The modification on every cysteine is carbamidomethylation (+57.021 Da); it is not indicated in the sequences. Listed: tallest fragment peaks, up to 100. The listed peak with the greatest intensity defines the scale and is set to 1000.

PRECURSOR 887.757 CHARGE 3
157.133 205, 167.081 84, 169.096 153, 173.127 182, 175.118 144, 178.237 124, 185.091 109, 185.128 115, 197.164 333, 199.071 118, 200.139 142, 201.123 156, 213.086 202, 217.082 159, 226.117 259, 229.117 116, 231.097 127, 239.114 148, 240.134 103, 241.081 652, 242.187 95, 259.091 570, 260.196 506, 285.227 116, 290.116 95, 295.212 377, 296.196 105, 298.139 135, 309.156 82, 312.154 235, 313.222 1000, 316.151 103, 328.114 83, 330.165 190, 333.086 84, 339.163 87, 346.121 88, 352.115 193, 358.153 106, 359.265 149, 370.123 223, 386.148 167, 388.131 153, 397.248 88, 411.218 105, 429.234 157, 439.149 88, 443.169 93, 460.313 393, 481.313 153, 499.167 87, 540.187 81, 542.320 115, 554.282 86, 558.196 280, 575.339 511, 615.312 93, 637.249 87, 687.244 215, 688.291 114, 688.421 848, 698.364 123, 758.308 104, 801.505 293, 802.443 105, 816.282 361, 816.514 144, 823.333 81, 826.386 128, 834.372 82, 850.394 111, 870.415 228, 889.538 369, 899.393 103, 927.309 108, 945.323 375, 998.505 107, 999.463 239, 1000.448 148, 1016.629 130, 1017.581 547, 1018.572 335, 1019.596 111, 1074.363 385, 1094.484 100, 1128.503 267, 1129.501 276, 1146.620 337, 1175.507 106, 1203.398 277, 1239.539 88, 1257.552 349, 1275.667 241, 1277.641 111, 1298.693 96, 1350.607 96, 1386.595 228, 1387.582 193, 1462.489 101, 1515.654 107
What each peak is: [(200.139, "b2"), (226.117, "internal-PAG"), (242.187, "y2-H2O"), (260.196, "y2"), (285.227, "a3"), (295.212, "b3-H2O"), (296.196, "b3-NH3"), (298.139, "internal-DTV-H2O"), (312.154, "internal-ESI-H2O"), (313.222, "b3"), (316.151, "internal-DTV"), (328.114, "internal-EES-H2O"), (330.165, "internal-ESI"), (333.086, "internal-CGD"), (346.121, "internal-EES"), (359.265, "y3"), (370.123, "internal-EEE-H2O"), (386.148, "internal-PAGC"), (388.131, "internal-EEE"), (429.234, "internal-SILD"), (443.169, "internal-PAGCG"), (460.313, "y4"), (481.313, "b5"), (558.196, "internal-PAGCGD"), (575.339, "y5"), (688.421, "y6"), (698.364, "b7"), (758.308, "b14^2+"), (801.505, "y7"), (870.415, "b9"), (999.463, "b10"), (1017.581, "y9"), (1128.503, "b11"), (1129.501, "b11 13C"), (1146.620, "y10"), (1239.539, "b12-H2O"), (1257.552, "b12"), (1275.667, "y11"), (1386.595, "b13")]
Sequence: KAIPAGCGDEEEEEEESILDTVLK, probability 99%
Mods: only the fixed ones; Formula: C111H181N27O46S; Calculated monoisotopic mass: 2660.2375 Da; Backbone bonds with an ion: 17 of 23; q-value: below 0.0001; Species: Mus musculus; Observed mass: 2660.249 Da

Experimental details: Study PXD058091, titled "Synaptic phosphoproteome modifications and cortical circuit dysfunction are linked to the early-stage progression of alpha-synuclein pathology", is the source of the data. The sample analysed here came from Mus musculus. Sample details: strain: C57; material: sensorimotor cortex homogenate; treatment: alpha-synuclein preformed fibrils; time: 3 months post-injection; extract: phosphopeptide enrichment (PolyMAC). Peptides were produced with trypsin as the protease. Instrument = Orbitrap Fusion Lumos; fragmentation = HCD.